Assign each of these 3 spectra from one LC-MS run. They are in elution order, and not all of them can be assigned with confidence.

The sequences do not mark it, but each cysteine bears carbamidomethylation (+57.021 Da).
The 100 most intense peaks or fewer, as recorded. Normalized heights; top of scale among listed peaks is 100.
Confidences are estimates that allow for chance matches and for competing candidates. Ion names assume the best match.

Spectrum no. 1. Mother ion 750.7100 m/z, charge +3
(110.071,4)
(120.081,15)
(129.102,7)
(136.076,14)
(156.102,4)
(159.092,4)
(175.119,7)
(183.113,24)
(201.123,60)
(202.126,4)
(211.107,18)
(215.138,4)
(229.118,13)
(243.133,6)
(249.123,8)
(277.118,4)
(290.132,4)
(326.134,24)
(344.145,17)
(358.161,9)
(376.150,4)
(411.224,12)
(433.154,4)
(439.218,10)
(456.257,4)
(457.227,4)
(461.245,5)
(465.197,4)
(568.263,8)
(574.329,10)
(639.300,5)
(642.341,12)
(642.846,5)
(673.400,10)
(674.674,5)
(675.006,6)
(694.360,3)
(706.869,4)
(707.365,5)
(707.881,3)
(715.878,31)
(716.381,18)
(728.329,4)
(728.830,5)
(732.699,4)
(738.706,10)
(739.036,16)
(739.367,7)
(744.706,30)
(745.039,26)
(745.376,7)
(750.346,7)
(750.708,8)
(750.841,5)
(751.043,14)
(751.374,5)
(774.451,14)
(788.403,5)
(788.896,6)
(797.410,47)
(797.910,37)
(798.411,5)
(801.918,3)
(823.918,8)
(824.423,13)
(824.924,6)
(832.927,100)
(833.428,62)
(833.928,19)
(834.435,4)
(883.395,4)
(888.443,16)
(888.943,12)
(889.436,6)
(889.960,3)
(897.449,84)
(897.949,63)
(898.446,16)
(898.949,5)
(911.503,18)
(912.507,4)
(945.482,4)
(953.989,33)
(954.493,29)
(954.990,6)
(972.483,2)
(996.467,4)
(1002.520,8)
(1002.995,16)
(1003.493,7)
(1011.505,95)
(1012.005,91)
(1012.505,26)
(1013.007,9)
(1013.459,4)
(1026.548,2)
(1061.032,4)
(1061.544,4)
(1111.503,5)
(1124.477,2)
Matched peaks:
110.071 H immonium
120.081 F immonium
136.076 Y immonium
175.119 y(1)
201.123 a(2)
202.126 a(2) iso1
211.107 b(2)-H2O
215.138 int LE-CO
229.118 b(2)
243.133 int LE
249.123 int FT
326.134 b(3)-H2O
344.145 b(3)
358.161 int DLE
439.218 b(4)-H2O
456.257 y(8)²⁺
457.227 b(4)
461.245 y(4)
568.263 b(5)-H2O
574.329 y(5)
639.300 b(6)-H2O
642.341 y(11)²⁺
642.846 y(11)²⁺ iso1
673.400 y(6)
674.674 y(17)³⁺
675.006 y(17)³⁺ iso1
706.869 y(12)-H2O²⁺
707.365 y(12)-NH3²⁺
715.878 y(12)²⁺
716.381 y(12)²⁺ iso1
744.706 prec-H2O³⁺
745.039 prec-H2O³⁺ iso1
745.376 prec-H2O³⁺ iso2
750.708 prec³⁺
751.043 prec³⁺ iso1
751.374 prec³⁺ iso2
774.451 y(7)
788.403 y(13)-H2O²⁺
788.896 y(13)-NH3²⁺
797.410 y(13)²⁺
797.910 y(13)²⁺ iso1
798.411 y(13)²⁺ iso2
823.918 y(14)-H2O²⁺
824.423 y(14)-NH3²⁺
824.924 y(14)-NH3²⁺ iso1
832.927 y(14)²⁺
833.428 y(14)²⁺ iso1
833.928 y(14)²⁺ iso2
834.435 y(14)²⁺ iso3
888.443 y(15)-H2O²⁺
888.943 y(15)-H2O²⁺ iso1
897.449 y(15)²⁺
897.949 y(15)²⁺ iso1
898.446 y(15)²⁺ iso2
898.949 y(15)²⁺ iso3
911.503 y(8)
912.507 y(8) iso1
945.482 y(16)-NH3²⁺
953.989 y(16)²⁺
954.493 y(16)²⁺ iso1
954.990 y(16)²⁺ iso2
1002.995 y(17)-NH3²⁺
1003.493 y(17)-NH3²⁺ iso1
1011.505 y(17)²⁺
1012.005 y(17)²⁺ iso1
1012.505 y(17)²⁺ iso2
1013.007 y(17)²⁺ iso3
1061.032 y(18)²⁺
Ranked matches:
1) EVDLEAYFTRN(+0.98)HTVLQGTR | 0.99

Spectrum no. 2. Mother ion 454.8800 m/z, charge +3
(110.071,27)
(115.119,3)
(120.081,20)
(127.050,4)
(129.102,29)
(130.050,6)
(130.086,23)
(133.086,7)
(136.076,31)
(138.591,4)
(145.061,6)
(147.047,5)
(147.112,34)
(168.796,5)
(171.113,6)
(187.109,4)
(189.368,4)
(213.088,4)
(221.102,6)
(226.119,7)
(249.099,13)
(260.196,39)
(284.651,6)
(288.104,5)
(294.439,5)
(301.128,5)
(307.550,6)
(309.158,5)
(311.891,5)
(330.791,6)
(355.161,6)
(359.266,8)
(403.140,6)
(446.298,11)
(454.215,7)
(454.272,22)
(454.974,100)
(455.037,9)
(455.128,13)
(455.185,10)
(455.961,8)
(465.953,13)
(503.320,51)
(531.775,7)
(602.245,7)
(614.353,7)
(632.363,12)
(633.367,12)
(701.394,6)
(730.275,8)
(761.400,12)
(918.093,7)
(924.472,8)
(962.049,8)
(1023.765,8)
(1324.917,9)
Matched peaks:
110.071 H immonium
129.102 y(1)-H2O
130.086 y(1)-NH3
136.076 Y immonium
145.061 a(2)
147.112 y(1)
187.109 int SV
260.196 y(2)
301.128 int HY
359.266 y(3)
446.298 y(4)
503.320 y(5)
614.353 y(6)-H2O
632.363 y(6)
633.367 y(6) iso1
730.275 b(6)
761.400 y(7)
924.472 y(8)
Ranked matches:
1) DGQHYEEGSVIK via the M+1 peak | 0.85

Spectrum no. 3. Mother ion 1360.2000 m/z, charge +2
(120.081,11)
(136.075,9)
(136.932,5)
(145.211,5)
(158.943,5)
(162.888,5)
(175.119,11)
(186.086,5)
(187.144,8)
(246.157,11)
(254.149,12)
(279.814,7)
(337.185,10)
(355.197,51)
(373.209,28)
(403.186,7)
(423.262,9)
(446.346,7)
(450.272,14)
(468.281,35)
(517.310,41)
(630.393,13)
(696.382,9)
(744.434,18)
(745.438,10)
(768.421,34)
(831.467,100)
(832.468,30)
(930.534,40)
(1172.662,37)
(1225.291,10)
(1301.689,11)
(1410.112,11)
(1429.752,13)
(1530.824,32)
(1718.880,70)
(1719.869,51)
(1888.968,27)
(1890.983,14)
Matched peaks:
175.119 y(1)
246.157 y(2)
254.149 b(3)-H2O
355.197 b(4)-H2O
373.209 b(4)
468.281 b(5)-H2O
517.310 y(5)
630.393 y(6)
744.434 y(7)
745.438 y(7) iso1
831.467 y(8)
832.468 y(8) iso1
930.534 y(9)
1172.662 y(11)
1301.689 y(12)
1429.752 y(13)
1530.824 y(14)
1718.880 y(16)
1719.869 y(16) iso1
1888.968 y(18)
Ranked matches:
1) GTITIQDTGIGMTQEELVSNLGTIAR via the M+1 peak | 0.80
2) GTITIQ(+0.98)DTGIGMTQEELVSNLGTIAR | 0.05

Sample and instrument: The sample derives from Homo sapiens. Cleaved with trypsin. For these spectra the fragmentation method was HCD.